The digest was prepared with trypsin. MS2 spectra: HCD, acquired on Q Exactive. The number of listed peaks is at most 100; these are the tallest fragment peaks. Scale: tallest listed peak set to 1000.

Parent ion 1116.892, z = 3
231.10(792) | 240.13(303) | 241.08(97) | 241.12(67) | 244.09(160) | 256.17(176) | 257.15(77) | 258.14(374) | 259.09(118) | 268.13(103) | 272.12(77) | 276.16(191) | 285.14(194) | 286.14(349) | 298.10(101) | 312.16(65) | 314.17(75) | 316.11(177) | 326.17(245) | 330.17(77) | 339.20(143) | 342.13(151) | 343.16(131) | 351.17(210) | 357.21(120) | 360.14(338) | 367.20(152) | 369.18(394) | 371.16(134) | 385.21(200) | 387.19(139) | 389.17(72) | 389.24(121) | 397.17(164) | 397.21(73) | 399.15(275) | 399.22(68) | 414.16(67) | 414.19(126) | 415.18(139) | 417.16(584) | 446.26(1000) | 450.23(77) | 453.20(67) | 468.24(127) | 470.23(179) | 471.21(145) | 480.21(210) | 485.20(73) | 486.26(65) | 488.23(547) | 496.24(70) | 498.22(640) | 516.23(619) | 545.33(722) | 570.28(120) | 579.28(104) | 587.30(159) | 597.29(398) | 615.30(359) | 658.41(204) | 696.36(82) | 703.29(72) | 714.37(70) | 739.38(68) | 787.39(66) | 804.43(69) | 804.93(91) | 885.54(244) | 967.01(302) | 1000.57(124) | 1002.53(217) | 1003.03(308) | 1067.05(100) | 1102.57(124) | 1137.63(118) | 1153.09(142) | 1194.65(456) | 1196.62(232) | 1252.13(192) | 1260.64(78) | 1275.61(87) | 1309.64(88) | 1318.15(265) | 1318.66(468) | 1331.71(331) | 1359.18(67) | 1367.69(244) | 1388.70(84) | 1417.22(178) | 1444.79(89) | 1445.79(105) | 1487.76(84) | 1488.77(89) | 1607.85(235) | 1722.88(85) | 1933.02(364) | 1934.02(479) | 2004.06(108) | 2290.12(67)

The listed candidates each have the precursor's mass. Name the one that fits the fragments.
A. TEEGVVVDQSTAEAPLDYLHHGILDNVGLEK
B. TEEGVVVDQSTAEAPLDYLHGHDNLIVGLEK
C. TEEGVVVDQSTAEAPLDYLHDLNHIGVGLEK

The answer is B. Per candidate, the matched b and y ions number 29 for A, 32 for B and 28 for C.

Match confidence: 0.99
Ion assignments: 231.10 = b2, 241.08 = internal EE-H2O, 244.09 = internal DQ, 256.17 = internal GVV, 258.14 = y2-H2O, 259.09 = internal EE, 268.13 = internal EGV-H2O, 272.12 = internal AEA, 276.16 = y2, 286.14 = internal EGV, 298.10 = internal EEG-H2O, 314.17 = internal VVD, 316.11 = internal EEG, 326.17 = internal PLD, 342.13 = b3-H2O, 343.16 = internal VDQ, 360.14 = b3, 369.18 = internal AEAP, 385.21 = internal EGVV, 389.17 = a4, 389.24 = y3, 397.21 = internal APLD, 399.15 = b4-H2O, 399.22 = internal VGLE, 415.18 = internal EEGV, 417.16 = b4, 446.26 = y4, 488.23 = a5, 498.22 = b5-H2O, 516.23 = b5, 545.33 = y5, 587.30 = a6, 597.29 = b6-H2O, 615.30 = b6, 658.41 = y6, 696.36 = b7-H2O, 714.37 = b7, 739.38 = internal PLDYLH, 804.43 = y14²⁺, 804.93 = y14²⁺ isotope, 885.54 = y8, 967.01 = y17²⁺, 1000.57 = y9, 1002.53 = y18²⁺, 1003.03 = y18²⁺ isotope, 1067.05 = y19²⁺, 1102.57 = y20²⁺, 1137.63 = y10, 1153.09 = y21²⁺, 1194.65 = y11, 1196.62 = y22²⁺, 1252.13 = y23-NH3²⁺, 1260.64 = y23²⁺, 1309.64 = y24-NH3²⁺, 1318.15 = y24²⁺, 1318.66 = y24²⁺ isotope, 1331.71 = y12, 1359.18 = y25-NH3²⁺, 1367.69 = y25²⁺, 1417.22 = y26²⁺, 1444.79 = y13, 1445.79 = y13 isotope, 1607.85 = y14, 1722.88 = y15, 1933.02 = y17, 1934.02 = y17 isotope, 2004.06 = y18